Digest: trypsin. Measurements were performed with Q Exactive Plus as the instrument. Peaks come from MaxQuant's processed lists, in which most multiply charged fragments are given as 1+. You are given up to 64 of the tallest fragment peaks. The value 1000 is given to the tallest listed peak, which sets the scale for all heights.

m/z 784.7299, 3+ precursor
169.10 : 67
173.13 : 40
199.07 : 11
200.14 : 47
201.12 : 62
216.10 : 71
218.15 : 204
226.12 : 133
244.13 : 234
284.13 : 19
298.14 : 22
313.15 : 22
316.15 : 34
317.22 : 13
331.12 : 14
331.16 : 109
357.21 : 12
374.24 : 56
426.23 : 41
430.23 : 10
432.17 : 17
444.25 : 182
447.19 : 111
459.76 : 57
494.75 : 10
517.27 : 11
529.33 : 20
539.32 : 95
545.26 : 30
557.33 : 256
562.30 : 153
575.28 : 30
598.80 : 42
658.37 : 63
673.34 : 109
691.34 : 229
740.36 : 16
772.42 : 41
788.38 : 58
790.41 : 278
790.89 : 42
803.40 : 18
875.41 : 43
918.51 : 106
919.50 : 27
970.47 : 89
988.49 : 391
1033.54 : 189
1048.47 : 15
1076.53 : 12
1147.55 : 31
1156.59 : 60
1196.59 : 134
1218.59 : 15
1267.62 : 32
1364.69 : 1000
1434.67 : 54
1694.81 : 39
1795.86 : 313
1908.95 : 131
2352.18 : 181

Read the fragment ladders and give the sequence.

Converting the precursor at m/z 784.7299 (3+) to neutral mass gives 2351.168 Da.

y series (read from the C-terminus; start 19.018, water plus a proton):
y2 218.15: +199.13 = a gap, perhaps A + K
y3 317.22: +99.07 = V
y4 374.24: +57.02 = G
y6 562.30: +188.06 = a gap, perhaps G + M, or S + T
y7 691.34: +129.04 = E
y8 790.41: +99.07 = V
y9 918.51: +128.10 = K
y10 1033.54: +115.03 = D
y11 1196.59: +163.05 = Y
y12 1267.62: +71.03 = A
y13 1364.69: +97.07 = P
y ion 1694.81: +330.12 = residues left unassigned
y ion 1795.86: +101.05 = T
y ion 1908.95: +113.09 = L/I
Taking the last y ion from MH+ leaves 443.23 = residues left unassigned

Start at 1.007 (a proton) and follow the b series from the N-terminus:
b2 201.12: +200.11 = a gap, perhaps L/I + S, or T + V
b3 316.15: +115.03 = D
b4 444.25: +128.10 = K
b5 557.33: +113.08 = L/I
b6 658.37: +101.04 = T
b7 772.42: +114.05 = N
b9 988.49: +216.07 = a gap, perhaps D + T, or E + S
b11 1156.59: +168.10 = a gap, perhaps A + P
b13 1434.67: +278.08 = a gap, perhaps D + Y, or M + M(+15.99)

These singly charged ions give only part of the sequence: [200.11]DKLTN[216.07]PAYDKVE[188.06]GV[199.13]. Read L as L or I.

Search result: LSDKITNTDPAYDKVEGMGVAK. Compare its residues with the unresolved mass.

LS accounts for the 200.11 gap (calc. 200.116).
TD accounts for the 216.07 gap (calc. 216.075).
GM accounts for the 188.06 gap (calc. 188.062).
AK accounts for the 199.13 gap (calc. 199.132).
Calculated mass 2351.168 Da; observed 2351.168 Da.

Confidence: confident, 99%
Peaks accounted for: 1364.69 y13, 988.49 b9, 1795.86 y17, 790.41 y8, 557.33 b5, 244.13 internal DK, 691.34 y7, 218.15 y2, 1033.54 y10, 444.25 b4, 2352.18 precursor, 562.30 y6, 1196.59 y11, 1908.95 y18, 447.19 internal DPAY, 331.16 internal SDK, 918.51 y9, 539.32 b5-H2O, 970.47 b9-H2O, 216.10 internal TN, 169.10 internal PA, 658.37 b6, 201.12 b2, 1156.59 b11, 459.76 y9 2+, 374.24 y4, 1434.67 b13, 200.14 y2-H2O, 790.89 y15 2+, 598.80 y11 2+, 772.42 b7, 426.23 b4-H2O, 173.13 a2, 1694.81 y16, 316.15 b3, 1267.62 y12, 575.28 internal PAYDK, 298.14 b3-H2O, 313.15 internal SDK-H2O, 529.33 a5, 284.13 internal DPA, 432.17 internal TNTD, 740.36 y14 2+, 331.12 internal NTD, 317.22 y3, 1076.53 y20 2+, 357.21 y4-NH3, 517.27 y10 2+, 430.23 internal ITNT, 494.75 b9 2+